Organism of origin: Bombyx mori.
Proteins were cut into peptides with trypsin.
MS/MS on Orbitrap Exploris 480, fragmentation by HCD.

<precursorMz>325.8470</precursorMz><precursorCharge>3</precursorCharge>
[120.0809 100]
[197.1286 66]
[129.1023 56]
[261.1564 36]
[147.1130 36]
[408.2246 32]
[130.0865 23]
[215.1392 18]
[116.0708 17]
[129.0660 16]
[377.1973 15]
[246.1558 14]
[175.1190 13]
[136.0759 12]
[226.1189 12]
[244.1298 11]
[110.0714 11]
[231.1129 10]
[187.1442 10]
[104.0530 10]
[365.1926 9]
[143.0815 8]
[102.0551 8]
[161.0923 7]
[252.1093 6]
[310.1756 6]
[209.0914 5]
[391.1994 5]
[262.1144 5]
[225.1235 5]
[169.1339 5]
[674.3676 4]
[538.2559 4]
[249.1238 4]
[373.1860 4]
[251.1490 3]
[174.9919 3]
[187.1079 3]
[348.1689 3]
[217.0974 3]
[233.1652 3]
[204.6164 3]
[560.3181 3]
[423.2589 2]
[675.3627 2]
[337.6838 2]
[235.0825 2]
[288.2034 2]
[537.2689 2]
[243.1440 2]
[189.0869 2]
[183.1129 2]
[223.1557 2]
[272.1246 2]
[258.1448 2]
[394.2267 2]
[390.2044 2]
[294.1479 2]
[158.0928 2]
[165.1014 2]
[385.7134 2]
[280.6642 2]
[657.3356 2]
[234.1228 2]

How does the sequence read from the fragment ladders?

For the precursor at m/z 325.8470 in charge state 3+, the neutral mass is 974.519 Da.

y ions read from the C-terminal end; the starting point is water plus a proton (19.018):
y1 147.1130: +128.0952 = K
y2 310.1756: +163.0626 = Y
y3 423.2589: +113.0833 = L/I
y4 560.3181: +137.0592 = H
y5 674.3676: +114.0495 = N
The gap from the last y ion to the whole peptide (MH+) is 301.16, which corresponds to residues not identified by this step

Result: [301.16 Da]NHLYK, incomplete where a mass is shown. Any L could be I.

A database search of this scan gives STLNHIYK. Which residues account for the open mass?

STL accounts for the 301.16 gap (calc. 301.164).
The whole peptide comes to 974.519 Da, against 974.519 measured.

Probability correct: 0.99
Ion assignments:
y1-18: 129.1023
y1: 147.1130
y1-17: 130.0865
Y immonium: 136.0759
H immonium: 110.0714
a2: 161.0923
y2: 310.1756
y5: 674.3676
y4: 560.3181
y3: 423.2589
y5^2: 337.6838
b2: 189.0869
y6^2: 394.2267
y6-17^2: 385.7134
y4^2: 280.6642
y5-17: 657.3356